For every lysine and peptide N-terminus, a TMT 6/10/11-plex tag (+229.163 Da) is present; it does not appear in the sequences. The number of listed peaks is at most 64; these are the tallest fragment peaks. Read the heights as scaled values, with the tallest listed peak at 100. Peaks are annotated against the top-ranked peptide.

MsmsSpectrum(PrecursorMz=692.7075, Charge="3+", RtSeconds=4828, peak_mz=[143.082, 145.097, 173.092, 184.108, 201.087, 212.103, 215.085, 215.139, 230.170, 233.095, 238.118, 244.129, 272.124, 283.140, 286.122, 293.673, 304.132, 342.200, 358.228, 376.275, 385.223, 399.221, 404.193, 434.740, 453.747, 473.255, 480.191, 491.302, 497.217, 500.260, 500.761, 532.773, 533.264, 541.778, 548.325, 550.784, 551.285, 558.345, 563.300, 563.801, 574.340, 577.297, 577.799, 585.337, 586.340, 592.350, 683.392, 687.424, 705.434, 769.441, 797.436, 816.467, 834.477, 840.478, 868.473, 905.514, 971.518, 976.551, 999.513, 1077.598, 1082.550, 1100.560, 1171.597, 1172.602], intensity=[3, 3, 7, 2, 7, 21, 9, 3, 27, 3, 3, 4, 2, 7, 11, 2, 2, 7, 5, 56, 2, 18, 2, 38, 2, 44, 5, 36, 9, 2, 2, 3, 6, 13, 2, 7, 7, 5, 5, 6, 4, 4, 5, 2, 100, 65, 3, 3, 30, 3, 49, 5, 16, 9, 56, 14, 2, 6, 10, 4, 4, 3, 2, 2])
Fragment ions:
m/z 376.275: y1 +K
m/z 491.302: y2 +D
m/z 592.350: y3 +T
m/z 705.434: y4 +L
m/z 834.477: y5 +E
m/z 905.514: y6 +A
m/z 976.551: y7 +A
m/z 1077.598: y8 +T
m/z 358.228: b1 +Q
m/z 473.255: b2 +D
m/z 586.340: b3 +L
m/z 683.392: b4 +P
m/z 797.436: b5 +N
m/z 868.473: b6 +A
m/z 999.513: b7 +M
m/z 1100.560: b8 +T
m/z 1171.597: b9 +A
m/z 574.340: y3-H2O
m/z 687.424: y4-H2O
m/z 816.467: y5-H2O
m/z 1082.550: b8-H2O
m/z 558.345: a3
m/z 769.441: a5
m/z 840.478: a6
m/z 971.518: a7
m/z 143.082: int. AA
m/z 145.097: int. TA-CO
m/z 173.092: int. TA
m/z 184.108: int. PN-CO
m/z 201.087: int. AE
m/z 212.103: int. PN
m/z 215.085: int. MT-H2O
m/z 215.139: int. LT
m/z 233.095: int. MT
m/z 244.129: int. TAA
m/z 272.124: int. AAE
m/z 283.140: int. PNA
m/z 286.122: int. AMT-H2O
m/z 304.132: int. AMT
m/z 230.170: intact tag
m/z 1172.602: b9 isotope
Leading candidate: QDLPNAMTAAELTDK
Confidence: 99%
Modifications: only the fixed ones | Theoretical neutral mass: 2075.0975 Da | Mass error: +1.5 ppm | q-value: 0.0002 | Protein: ADP ribosylation factor 4 (Arf4, P40945) | Protein positions: 128-142 | Measured neutral mass: 2075.101 Da | Residues whose order the peaks leave open: none

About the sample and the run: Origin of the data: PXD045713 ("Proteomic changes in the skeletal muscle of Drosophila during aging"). Sample from Drosophila melanogaster. Sample details: run type: fraction series; strain: w1118; material: thorax (skeletal muscle), male; mixed conditions: age 1 week and 8 weeks; fraction: 10. The digest was prepared with trypsin. MS/MS on Orbitrap Fusion, fragmentation by HCD.